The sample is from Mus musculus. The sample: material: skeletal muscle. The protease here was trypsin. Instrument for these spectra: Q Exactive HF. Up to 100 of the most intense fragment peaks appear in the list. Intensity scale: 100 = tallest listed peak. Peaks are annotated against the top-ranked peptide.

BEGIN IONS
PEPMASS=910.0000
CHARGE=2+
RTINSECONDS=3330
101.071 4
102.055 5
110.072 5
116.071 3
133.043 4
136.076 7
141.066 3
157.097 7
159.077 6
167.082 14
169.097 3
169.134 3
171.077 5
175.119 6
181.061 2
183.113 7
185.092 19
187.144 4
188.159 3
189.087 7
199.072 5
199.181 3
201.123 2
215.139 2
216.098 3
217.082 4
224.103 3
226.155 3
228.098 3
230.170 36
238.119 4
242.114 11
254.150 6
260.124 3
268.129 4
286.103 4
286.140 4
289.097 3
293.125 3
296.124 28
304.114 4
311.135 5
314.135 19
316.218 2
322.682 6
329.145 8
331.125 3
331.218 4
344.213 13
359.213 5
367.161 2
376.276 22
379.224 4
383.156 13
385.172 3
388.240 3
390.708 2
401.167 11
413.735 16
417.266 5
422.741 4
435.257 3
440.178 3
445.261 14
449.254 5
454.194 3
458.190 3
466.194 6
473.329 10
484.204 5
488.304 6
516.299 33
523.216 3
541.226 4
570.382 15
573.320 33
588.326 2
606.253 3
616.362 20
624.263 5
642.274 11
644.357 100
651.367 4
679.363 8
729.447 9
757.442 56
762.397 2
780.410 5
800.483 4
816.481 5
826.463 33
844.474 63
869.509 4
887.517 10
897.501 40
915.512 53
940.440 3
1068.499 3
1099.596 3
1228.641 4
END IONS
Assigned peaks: b5 = 644.357; b7 = 844.474; b6 = 757.442; b8 = 915.512; b8-18 = 897.501; tag ion = 230.170; b4 = 573.320; b3 = 516.299; b7-18 = 826.463; int. PSE-18 = 296.124; a5 = 616.362; int. PSE = 314.135; int. PS = 185.092; int. PS-18 = 167.082; b2 = 445.261; b1 = 344.213; int. TGT-18 = 242.114; int. PSES = 401.167; a8 = 887.517; a6 = 729.447; int. PS-28 = 157.097; int. IS-18 = 183.113; int. ST = 189.087; a3 = 488.304; int. SA = 159.077; int. SE-18 = 199.072; E immonium = 102.055; a7 = 816.481; int. ST-18 = 171.077; a2 = 417.266; int. SE = 217.082; int. TI-28 = 187.144; int. SES-18 = 286.103; b11 = 1228.641; int. SES = 304.114; int. SA-18 = 141.066; b10 = 1099.596; int. AP = 169.097; int. TGT = 260.124; int. APSE = 385.172; int. TI = 215.139; int. IS = 201.123; a1 = 316.218
Rank 1: [TMT6plex]-NTAGAISAPSESTGTII - 0.90
Modifications: a TMT 6/10/11-plex tag on the N-terminus; Intensity explained: 71%; Bond coverage: 10 of 16; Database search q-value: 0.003; Protein match: Titin (Ttn, A2ASS6); Position in protein: 22141-22157; Protein's organism: Mus musculus; Peptide ends: one end was not made by the enzyme